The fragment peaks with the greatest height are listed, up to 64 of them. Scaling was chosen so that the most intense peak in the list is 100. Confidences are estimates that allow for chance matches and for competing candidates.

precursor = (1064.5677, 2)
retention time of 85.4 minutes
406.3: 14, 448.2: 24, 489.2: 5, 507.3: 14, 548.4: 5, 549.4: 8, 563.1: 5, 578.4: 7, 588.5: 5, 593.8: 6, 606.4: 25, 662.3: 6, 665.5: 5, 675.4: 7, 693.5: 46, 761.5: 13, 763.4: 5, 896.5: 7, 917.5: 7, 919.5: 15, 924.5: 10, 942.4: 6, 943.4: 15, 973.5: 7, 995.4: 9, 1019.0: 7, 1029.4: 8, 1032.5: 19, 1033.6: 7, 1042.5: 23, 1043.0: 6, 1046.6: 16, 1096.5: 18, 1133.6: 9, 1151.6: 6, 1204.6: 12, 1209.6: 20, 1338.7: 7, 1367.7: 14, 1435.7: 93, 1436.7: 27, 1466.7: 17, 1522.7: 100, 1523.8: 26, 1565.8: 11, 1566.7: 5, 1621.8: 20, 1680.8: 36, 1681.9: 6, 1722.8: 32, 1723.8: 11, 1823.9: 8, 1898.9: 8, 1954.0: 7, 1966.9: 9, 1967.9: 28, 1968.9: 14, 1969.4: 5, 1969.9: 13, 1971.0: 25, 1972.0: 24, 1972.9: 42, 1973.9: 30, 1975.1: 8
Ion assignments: 448.2 = y3+, 563.1 = y4+, 662.3 = y5+, 761.5 = y6+, 924.5 = y7+, 995.4 = y8+, 1096.5 = y9+, 1209.6 = y10+, 1338.7 = y11+, 1435.7 = y12+, 1522.7 = y13+, 1621.8 = y14+, 1722.8 = y15+, 406.3 = b1+, 507.3 = b2+, 606.4 = b3+, 693.5 = b4+, 919.5 = b6+, 1032.5 = b7+, 1133.6 = b8+, 1204.6 = b9+, 1367.7 = b10+, 1466.7 = b11+, 1565.8 = b12+, 1680.8 = b13+, 1954.0 = b15+, 489.2 = b2-H2O+, 588.5 = b3-H2O+, 675.4 = b4-H2O+, 578.4 = a3+, 665.5 = a4+, 1033.6 = b7+ M+1, 1436.7 = y12+ M+1, 1523.8 = y13+ M+1, 1566.7 = b12+ M+1, 1681.9 = b13+ M+1, 1723.8 = y15+ M+1
Possible identities: {"[TMTpro]-TTVSPEITAYVVDIC[Carbamidomethyl]R": 0.99}
Modifications: a TMTpro tag on the N-terminus and carbamidomethylation on C15
Calculated mass: 2127.1206 Da
Error: +0.1 ppm
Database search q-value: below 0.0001
Protein match: MoxR-like ATPase (KY5_3182, A0A291Q8S5)
Observed mass: 2127.121 Da

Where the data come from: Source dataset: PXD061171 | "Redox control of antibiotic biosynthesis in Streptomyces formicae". The sample material stems from Streptomyces formicae. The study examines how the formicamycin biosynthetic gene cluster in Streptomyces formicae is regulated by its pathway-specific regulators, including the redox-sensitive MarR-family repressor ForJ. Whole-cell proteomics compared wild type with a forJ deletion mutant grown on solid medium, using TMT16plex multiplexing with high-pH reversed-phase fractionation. The sample: material: whole-cell biomass; medium: SFM agar; time: 5 days growth. Digestion protease: trypsin. Fragmentation by CID; spectra measured on Orbitrap Eclipse. Fragment masses are of low resolution, good to about 0.5 m/z.